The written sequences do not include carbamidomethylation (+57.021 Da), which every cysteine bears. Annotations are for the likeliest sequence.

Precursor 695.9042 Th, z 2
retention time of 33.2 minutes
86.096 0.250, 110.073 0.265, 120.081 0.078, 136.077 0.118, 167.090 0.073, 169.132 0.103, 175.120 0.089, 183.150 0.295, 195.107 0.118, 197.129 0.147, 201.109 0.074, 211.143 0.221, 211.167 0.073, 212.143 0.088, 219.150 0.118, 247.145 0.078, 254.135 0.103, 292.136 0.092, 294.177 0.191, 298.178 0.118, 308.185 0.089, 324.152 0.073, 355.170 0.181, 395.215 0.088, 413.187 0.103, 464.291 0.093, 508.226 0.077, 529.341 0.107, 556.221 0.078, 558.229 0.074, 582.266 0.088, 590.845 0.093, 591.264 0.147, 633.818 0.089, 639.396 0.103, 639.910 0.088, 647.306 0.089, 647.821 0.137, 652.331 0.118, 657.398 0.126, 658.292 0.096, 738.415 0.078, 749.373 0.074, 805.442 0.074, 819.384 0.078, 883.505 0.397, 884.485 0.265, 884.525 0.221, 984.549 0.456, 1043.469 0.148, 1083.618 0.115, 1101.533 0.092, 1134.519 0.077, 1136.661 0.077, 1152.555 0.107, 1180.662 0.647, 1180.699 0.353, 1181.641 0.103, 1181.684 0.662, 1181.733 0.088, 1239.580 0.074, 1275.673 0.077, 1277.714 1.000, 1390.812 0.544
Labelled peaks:
| m/z | ion |
|---|---|
| 175.120 | y1 |
| 529.341 | y5 |
| 657.398 | y6 |
| 883.505 | y8 |
| 984.549 | y9 |
| 1083.618 | y10 |
| 1180.662 | y11 |
| 590.845 | y11(2+) |
| 1277.714 | y12 |
| 211.143 | b2 |
| 183.150 | a2 |
| 1390.812 | prec |
| 294.177 | int. PPV |
| 298.178 | int. PVT |
| 652.331 | int. PVTPEQ |
| 86.096 | imm. L/I |
| 1181.684 | y11 iso1 |
Best match: LPPVTPEQIVAAR (very high, 99%)
Mods: none; Molecular formula: C63H107N17O18; Cleavages seen: 8 of 12; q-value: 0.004

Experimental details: The biological source of the sample is Schistosoma haematobium. Adult/egg ES from 72 h serum-free Basch culture, tegument by freeze/thaw/vortex, SEA by urea/SDS lysis; OFFGEL fractionation (24 fractions) or in-solution trypsin digest; C18 nanoLC, TripleTOF 5600 DDA (IDA, top 20). The sample: run type: fraction series; strain: Egyptian strain; extract: OFFGEL fraction, trypsin digest; fraction: 12. For digestion, trypsin was used. Acquired on TripleTOF 5600.